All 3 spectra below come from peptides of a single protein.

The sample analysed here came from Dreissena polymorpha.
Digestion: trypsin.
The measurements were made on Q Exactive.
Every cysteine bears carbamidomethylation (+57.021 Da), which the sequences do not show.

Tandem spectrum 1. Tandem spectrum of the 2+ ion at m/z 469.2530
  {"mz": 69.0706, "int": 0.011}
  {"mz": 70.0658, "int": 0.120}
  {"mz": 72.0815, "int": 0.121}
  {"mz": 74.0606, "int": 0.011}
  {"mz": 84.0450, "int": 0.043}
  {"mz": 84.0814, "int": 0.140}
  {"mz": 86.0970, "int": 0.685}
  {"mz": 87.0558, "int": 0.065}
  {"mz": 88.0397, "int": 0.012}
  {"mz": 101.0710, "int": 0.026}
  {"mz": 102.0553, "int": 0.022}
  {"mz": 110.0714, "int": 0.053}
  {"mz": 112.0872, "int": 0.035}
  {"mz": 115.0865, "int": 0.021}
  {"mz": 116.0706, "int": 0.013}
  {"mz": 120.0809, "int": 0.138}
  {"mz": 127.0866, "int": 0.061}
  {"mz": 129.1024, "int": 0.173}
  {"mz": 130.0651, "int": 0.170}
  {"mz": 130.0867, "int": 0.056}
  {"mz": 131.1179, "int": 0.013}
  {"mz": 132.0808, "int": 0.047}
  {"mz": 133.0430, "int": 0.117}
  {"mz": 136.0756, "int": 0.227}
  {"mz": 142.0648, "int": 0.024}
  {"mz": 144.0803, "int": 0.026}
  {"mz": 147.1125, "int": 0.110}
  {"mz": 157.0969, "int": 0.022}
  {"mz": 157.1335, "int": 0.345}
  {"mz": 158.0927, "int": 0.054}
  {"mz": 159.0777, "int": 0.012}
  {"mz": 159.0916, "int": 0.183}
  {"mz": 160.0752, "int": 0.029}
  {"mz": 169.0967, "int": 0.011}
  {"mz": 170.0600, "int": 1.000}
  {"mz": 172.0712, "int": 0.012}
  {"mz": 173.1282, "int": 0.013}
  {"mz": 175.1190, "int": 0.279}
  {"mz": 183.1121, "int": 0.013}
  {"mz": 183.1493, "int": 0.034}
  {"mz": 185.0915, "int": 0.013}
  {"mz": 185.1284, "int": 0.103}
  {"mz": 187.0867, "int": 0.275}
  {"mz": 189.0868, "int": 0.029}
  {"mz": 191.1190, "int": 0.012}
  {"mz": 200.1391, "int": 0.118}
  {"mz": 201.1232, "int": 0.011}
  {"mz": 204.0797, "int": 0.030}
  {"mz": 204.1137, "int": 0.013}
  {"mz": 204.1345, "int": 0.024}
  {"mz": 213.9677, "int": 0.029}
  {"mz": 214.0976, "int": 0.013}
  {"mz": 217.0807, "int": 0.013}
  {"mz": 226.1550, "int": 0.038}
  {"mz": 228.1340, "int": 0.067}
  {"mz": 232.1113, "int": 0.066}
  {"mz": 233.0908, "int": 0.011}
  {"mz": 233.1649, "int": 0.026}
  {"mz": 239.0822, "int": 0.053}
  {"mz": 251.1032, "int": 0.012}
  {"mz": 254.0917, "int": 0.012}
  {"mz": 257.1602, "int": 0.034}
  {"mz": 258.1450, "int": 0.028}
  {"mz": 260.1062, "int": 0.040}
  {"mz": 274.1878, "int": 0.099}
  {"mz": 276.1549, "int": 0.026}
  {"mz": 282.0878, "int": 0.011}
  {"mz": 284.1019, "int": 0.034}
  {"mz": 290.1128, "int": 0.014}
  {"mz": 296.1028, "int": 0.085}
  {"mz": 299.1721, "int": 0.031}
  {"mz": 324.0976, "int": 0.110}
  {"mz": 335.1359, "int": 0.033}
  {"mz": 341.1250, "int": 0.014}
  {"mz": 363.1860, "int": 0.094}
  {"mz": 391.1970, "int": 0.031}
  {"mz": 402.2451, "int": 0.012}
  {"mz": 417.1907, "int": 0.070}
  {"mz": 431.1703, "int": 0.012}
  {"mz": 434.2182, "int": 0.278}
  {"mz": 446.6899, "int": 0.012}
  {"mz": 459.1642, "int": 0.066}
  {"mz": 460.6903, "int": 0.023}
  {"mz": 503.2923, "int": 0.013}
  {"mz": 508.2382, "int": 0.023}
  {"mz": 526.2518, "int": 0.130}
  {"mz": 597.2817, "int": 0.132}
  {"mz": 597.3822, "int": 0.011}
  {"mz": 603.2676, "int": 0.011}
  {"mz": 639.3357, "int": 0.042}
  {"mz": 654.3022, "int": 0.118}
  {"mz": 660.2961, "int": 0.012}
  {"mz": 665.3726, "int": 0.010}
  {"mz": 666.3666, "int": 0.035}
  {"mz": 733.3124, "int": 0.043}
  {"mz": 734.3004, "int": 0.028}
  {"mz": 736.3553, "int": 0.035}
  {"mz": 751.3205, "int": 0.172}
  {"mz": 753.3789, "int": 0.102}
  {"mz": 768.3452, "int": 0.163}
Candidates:
1) ALNIYSEK, 0.99
Assigned peaks: E-H2O immonium = 84.0450, K-NH3 immonium = 84.0814, L/I immonium = 86.0970, N immonium = 87.0558, E immonium = 102.0553, y1-H2O = 129.1024, y1-NH3 = 130.0867, Y immonium = 136.0756, y1 = 147.1125, a2 = 157.1335, b2 = 185.1284, y2-H2O = 258.1450, y2 = 276.1549, b3 = 299.1721, y3 = 363.1860, internal NIY = 391.1970, y4-H2O = 508.2382, y4 = 526.2518, y5 = 639.3357, y6-NH3 = 736.3553, y6 = 753.3789

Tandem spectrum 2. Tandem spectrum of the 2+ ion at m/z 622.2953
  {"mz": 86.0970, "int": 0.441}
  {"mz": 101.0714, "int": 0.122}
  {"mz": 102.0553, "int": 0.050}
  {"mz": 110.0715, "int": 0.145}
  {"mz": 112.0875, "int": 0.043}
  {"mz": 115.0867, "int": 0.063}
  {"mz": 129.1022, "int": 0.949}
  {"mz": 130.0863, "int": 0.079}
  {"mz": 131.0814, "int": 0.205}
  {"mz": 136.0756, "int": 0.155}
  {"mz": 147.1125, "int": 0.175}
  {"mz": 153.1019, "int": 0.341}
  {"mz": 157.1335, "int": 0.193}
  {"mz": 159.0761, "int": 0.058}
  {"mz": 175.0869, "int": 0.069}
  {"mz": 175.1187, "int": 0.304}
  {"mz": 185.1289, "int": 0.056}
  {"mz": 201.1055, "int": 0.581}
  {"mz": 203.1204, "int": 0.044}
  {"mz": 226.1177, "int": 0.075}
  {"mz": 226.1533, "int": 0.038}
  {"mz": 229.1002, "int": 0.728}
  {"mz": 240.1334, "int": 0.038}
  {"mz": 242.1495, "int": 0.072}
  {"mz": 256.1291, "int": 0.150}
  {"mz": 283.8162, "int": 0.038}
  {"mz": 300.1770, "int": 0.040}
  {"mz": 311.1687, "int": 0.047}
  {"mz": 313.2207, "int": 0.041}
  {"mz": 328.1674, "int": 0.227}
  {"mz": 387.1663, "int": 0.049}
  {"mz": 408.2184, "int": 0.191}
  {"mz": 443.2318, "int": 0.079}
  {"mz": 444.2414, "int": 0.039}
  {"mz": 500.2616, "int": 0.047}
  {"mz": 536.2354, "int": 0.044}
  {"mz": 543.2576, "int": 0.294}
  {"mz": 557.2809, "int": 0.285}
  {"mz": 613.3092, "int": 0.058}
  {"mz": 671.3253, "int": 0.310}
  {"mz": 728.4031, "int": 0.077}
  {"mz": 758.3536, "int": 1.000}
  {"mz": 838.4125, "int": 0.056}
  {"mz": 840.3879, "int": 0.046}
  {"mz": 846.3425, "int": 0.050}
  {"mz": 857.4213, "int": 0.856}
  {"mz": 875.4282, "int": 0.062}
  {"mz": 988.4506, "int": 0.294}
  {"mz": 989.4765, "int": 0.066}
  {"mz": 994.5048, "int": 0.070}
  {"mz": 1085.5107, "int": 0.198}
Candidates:
1) SAPMVSNGGPGNR, 0.99
Assigned peaks: R-NH3 immonium = 112.0875, a2 = 131.0814, b2 = 159.0761, y1 = 175.1187, internal PM-CO = 201.1055, internal PM = 229.1002, b3 = 256.1291, internal PMV = 328.1674, b4 = 387.1663, y4 = 443.2318, y5 = 500.2616, y11^2 = 543.2576, y6 = 557.2809, y7 = 671.3253, y8 = 758.3536, y9-NH3 = 840.3879, y9 = 857.4213, y10 = 988.4506, y11 = 1085.5107

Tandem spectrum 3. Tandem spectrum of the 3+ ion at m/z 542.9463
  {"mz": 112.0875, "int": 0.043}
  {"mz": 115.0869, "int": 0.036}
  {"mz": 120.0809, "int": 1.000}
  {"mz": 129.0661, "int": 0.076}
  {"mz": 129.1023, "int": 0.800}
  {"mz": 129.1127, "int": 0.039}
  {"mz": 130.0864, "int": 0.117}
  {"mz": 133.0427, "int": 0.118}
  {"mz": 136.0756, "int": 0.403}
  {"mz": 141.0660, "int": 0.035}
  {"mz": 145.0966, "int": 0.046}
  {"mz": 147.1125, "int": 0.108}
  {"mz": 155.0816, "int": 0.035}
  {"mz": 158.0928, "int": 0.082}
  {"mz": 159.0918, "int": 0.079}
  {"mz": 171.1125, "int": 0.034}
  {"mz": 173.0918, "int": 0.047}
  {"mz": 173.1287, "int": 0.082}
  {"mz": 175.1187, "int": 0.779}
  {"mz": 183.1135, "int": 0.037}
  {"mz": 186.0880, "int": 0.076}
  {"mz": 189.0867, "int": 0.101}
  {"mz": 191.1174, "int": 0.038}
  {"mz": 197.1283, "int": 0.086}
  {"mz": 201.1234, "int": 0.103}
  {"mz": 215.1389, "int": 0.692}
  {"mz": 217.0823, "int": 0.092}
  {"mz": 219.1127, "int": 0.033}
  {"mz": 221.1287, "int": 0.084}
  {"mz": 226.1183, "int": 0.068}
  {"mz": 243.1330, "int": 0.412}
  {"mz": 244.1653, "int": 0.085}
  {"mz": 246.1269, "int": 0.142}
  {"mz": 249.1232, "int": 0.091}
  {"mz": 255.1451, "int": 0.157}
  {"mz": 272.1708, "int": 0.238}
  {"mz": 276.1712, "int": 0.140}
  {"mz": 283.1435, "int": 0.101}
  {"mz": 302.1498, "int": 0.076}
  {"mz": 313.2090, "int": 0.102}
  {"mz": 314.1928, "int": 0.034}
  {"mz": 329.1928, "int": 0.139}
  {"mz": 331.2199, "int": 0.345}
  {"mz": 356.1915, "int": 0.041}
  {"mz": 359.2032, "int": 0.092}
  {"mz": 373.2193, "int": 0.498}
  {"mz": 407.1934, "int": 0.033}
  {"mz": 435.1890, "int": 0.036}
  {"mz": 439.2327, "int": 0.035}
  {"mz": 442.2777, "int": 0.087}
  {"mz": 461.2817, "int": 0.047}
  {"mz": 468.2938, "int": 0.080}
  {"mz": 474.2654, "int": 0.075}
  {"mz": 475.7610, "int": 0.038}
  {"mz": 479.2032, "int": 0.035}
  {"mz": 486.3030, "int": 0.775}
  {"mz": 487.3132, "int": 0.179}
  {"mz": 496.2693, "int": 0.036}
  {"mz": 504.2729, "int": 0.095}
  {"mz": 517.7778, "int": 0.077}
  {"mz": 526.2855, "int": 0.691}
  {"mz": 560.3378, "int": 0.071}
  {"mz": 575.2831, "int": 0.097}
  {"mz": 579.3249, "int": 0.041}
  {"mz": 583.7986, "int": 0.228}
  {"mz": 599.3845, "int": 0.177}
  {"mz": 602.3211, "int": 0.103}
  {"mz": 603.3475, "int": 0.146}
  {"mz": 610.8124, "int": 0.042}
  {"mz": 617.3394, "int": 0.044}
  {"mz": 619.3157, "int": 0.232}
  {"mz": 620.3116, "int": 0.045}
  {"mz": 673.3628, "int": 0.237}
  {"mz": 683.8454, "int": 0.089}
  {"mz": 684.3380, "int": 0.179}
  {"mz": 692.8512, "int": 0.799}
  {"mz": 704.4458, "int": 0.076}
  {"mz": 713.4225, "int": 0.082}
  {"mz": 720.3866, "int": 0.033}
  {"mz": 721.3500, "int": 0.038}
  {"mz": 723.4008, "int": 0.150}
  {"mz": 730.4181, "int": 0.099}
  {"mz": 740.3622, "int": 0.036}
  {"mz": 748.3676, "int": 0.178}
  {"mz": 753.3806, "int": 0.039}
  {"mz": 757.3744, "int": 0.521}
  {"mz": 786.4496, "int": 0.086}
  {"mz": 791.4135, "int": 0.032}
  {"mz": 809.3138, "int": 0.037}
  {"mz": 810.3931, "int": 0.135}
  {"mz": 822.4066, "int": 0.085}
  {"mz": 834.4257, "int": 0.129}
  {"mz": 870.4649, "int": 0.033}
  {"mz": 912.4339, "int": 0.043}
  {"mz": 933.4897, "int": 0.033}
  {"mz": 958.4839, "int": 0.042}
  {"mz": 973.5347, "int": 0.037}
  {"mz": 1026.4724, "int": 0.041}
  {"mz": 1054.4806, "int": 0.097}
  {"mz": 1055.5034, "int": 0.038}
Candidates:
1) IEFADTVNKYDRR, 0.99
Assigned peaks: R-NH3 immonium = 112.0875, F immonium = 120.0809, R immonium = 129.1127, Y immonium = 136.0756, y1-NH3 = 158.0928, internal TV-CO = 173.1287, y1 = 175.1187, internal TV-H2O = 183.1135, internal DT-CO = 189.0867, internal FA-CO = 191.1174, internal TV = 201.1234, a2 = 215.1389, internal DT = 217.0823, internal FA = 219.1127, b2 = 243.1330, y2-H2O = 313.2090, y2-NH3 = 314.1928, y2 = 331.2199, internal KYD = 407.1934, internal FADT = 435.1890, y7^2 = 475.7610, y8^2 = 526.2855, y9-NH3^2 = 575.2831, y9^2 = 583.7986, y10^2 = 619.3157, y11-H2O^2 = 683.8454, y11-NH3^2 = 684.3380, y11^2 = 692.8512, y12-H2O^2 = 748.3676, y12^2 = 757.3744, y6-NH3 = 834.4257, y7-NH3 = 933.4897
Apparently also in the isolation window: GAGDLAQAVER, 2+, precursor 543.78. Ions: b2 = 129.0661, b3 = 186.0880, y4 = 474.2654, y5 = 602.3211, y6 = 673.3628, y7 = 786.4496

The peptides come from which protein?
Uncharacterized protein (DPMN_114026, A0A9D4KJ51).

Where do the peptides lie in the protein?
ALNIYSEK (41-48), IEFADTVNKYDRR (740-752), SAPMVSNGGPGNR (907-919).

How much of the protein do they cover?
Of the 1085 residues in the protein, the peptides cover 34, or 3%.